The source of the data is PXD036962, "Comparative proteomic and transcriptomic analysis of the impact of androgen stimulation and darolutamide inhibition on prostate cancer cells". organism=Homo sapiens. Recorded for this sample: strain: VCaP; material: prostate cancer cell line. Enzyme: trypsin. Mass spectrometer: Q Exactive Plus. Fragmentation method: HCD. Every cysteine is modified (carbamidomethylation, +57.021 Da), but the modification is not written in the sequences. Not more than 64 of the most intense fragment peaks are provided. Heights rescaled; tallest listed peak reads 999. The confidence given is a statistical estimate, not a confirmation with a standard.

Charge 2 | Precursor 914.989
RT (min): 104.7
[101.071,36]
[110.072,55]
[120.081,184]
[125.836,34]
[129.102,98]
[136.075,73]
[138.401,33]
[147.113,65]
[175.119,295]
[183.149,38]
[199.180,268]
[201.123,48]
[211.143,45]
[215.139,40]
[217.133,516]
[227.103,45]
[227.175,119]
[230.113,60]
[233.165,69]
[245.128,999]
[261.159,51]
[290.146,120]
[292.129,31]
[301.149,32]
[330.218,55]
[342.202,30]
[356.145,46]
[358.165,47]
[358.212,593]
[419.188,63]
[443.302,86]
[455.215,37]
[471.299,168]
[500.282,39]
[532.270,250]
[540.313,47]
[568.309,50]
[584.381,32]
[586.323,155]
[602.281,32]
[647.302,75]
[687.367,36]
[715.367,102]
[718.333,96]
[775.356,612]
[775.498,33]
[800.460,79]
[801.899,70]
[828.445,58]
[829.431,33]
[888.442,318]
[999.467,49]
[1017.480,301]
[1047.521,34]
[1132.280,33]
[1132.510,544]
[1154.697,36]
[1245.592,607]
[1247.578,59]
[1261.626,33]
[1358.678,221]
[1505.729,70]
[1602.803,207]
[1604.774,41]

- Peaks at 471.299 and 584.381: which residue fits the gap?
  Difference 113.082, in line with leucine or isoleucine (L/I) (residue mass 113.084).

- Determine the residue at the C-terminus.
  That is arginine (R).

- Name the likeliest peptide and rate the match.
  * IIPFILDEIGADIEDR - high, 99%

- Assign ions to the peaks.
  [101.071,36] unknown
[110.072,55] unknown
[120.081,184] F immonium
[125.836,34] unknown
[129.102,98] unknown
[136.075,73] unknown
[138.401,33] unknown
[147.113,65] unknown
[175.119,295] y1
[183.149,38] internal IP-CO
[199.180,268] a2
[201.123,48] unknown
[211.143,45] internal IP
[215.139,40] unknown
[217.133,516] internal PF-CO
[227.103,45] unknown
[227.175,119] b2
[230.113,60] unknown
[233.165,69] internal FI-CO
[245.128,999] internal PF
[261.159,51] internal FI
[290.146,120] y2
[292.129,31] unknown
[301.149,32] unknown
[330.218,55] unknown
[342.202,30] internal ILD
[356.145,46] unknown
[358.165,47] unknown
[358.212,593] internal IPF
[419.188,63] y3
[443.302,86] a4
[455.215,37] unknown
[471.299,168] b4
[500.282,39] unknown
[532.270,250] y4
[540.313,47] unknown
[568.309,50] unknown
[584.381,32] b5
[586.323,155] internal PFILD
[602.281,32] unknown
[647.302,75] y5
[687.367,36] unknown
[715.367,102] internal PFILDE
[718.333,96] y6
[775.356,612] y7
[775.498,33] unknown
[800.460,79] unknown
[801.899,70] y14^2+
[828.445,58] unknown
[829.431,33] unknown
[888.442,318] y8
[999.467,49] y9-H2O
[1017.480,301] y9
[1047.521,34] unknown
[1132.280,33] unknown
[1132.510,544] y10
[1154.697,36] unknown
[1245.592,607] y11
[1247.578,59] unknown
[1261.626,33] unknown
[1358.678,221] y12
[1505.729,70] y13
[1602.803,207] y14
[1604.774,41] unknown